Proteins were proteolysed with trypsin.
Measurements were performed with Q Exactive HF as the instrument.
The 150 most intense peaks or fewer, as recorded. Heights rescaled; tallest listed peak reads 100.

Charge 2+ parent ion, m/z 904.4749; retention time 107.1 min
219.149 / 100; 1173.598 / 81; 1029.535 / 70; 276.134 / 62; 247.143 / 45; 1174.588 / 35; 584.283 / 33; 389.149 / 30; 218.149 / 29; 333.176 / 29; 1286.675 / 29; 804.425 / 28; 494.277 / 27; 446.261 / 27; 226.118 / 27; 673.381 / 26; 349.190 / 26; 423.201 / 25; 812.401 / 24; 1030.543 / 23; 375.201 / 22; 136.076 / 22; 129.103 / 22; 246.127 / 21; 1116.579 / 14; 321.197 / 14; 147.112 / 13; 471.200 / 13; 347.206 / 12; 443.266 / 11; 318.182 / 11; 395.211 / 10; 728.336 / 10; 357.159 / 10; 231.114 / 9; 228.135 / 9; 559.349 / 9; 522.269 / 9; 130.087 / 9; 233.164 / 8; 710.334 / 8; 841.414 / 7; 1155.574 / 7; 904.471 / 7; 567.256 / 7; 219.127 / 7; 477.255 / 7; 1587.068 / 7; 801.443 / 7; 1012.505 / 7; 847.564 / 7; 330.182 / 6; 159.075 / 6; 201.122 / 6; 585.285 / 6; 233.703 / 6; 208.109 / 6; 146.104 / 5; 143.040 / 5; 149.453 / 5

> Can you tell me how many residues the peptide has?
A total of 17 residues.

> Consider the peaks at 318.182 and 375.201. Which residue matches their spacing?
The separation is 57.019, consistent with glycine (G) at residue mass 57.021.

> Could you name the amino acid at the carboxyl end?
The residue is lysine (K).

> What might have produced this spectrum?
FVAGFIGSPQMNLIDAK
Conf.: firm

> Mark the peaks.
| m/z | ion |
|---|---|
| 129.103 | y1-H2O |
| 130.087 | y1-NH3 |
| 147.112 | y1 |
| 201.122 | y2-NH3 |
| 218.149 | y2 |
| 219.149 | a2 |
| 226.118 | internal-PQ |
| 228.135 | internal-NL |
| 247.143 | b2 |
| 276.134 | internal-AGF |
| 318.182 | b3 |
| 333.176 | y3 |
| 347.206 | a4 |
| 357.159 | internal-PQM |
| 375.201 | b4 |
| 446.261 | y4 |
| 471.200 | internal-PQMN |
| 494.277 | a5 |
| 522.269 | b5 |
| 559.349 | y5 |
| 584.283 | internal-PQMNL |
| 585.285 | internal-PQMNL M+1 |
| 673.381 | y6 |
| 804.425 | y7 |
| 904.471 | parent++ |
| 1012.505 | y9-NH3 |
| 1029.535 | y9 |
| 1030.543 | y9 M+1 |
| 1116.579 | y10 |
| 1155.574 | y11-H2O |
| 1173.598 | y11 |
| 1286.675 | y12 |

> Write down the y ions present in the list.
y1, y2, y3, y4, y5, y6, y7, y9, y10, y11 and y12.

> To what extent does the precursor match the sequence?
Calculated m/z 904.4742 implies an error of +0.8 ppm.

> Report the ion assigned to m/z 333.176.
m/z 333.176 corresponds to y3, i.e. the last 3 residues (DAK), charge 1+.